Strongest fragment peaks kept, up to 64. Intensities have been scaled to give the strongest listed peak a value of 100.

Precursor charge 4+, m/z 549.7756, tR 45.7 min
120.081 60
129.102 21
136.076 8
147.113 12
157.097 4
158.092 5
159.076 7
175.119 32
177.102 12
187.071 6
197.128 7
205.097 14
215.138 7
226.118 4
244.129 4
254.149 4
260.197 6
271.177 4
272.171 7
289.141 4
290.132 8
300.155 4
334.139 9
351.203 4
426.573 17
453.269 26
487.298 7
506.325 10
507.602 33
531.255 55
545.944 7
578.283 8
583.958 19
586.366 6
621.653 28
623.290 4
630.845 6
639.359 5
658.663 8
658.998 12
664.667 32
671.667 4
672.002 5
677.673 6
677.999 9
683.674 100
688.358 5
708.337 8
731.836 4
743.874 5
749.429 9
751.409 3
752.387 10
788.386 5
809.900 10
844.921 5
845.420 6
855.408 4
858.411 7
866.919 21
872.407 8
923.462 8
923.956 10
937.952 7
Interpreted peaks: 175.12 y1, 487.30 y4, 586.37 y5, 749.43 y6, 453.27 y7^2, 639.36 y10^2, 426.57 y10^3, 507.60 y12^3, 545.94 y13^3, 583.96 y14^3, 621.65 y15^3, 664.67 y16^3, 683.67 y17^3, 205.10 b2, 334.14 b3, 158.09 y1-NH3, 271.18 y2-NH3, 630.85 y10-NH3^2, 688.36 y11-NH3^2, 752.39 y12-NH3^2, 809.90 y13-NH3^2, 866.92 y14-NH3^2, 923.46 y15-NH3^2, 177.10 a2, 159.08 int(GE-CO), 187.07 int(GE), 300.16 int(GEI), 120.08 immonium F, 136.08 immonium Y, 923.96 y15-NH3^2 iso1
Top hit: FGEINDQDRTDRYVQALR
Probability: 99%
Mass error: +0.6 ppm

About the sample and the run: Source organism: Homo sapiens. The peptides come from proteins digested with trypsin. Fragmentation by HCD.